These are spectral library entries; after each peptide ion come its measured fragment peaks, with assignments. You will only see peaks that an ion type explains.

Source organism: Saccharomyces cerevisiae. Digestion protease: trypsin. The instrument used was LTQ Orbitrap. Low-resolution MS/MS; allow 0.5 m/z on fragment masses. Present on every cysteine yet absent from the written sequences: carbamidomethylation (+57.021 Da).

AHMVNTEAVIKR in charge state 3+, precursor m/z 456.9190
209.18 | 17.85 "b2"; 293.84 | 11.20 "y5²⁺"; 340.23 | 7.11 "b3"; 349.47 | 9.84 "y6-H2O²⁺"; 392.35 | 5.55 "b7²⁺"
416.46 | 8.04 "y3"; 433.47 | 30.86 "y11³⁺"; 506.40 | 6.92 "y9-H2O²⁺"; 515.49 | 29.49 "y4"; 572.03 | 6.47 "y10-H2O²⁺"
581.03 | 100.00 "y10²⁺"; 586.47 | 14.11 "y5"; 783.50 | 4.10 "b7"
Confidence: 0.99

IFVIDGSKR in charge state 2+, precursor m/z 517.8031
175.19 | 9.60 "y1"; 233.20 | 14.38 "a2"; 261.17 | 13.71 "b2"; 360.10 | 16.63 "b3"; 387.86 | 54.10 "y7²⁺"
447.46 | 49.17 "y4"; 461.24 | 9.92 "y8²⁺"; 508.62 | 100.00 "p-H2O²⁺"; 562.25 | 42.46 "y5"; 675.41 | 59.08 "y6"
676.55 | 16.11 "y6+i"; 774.67 | 45.29 "y7"
Confidence: 0.99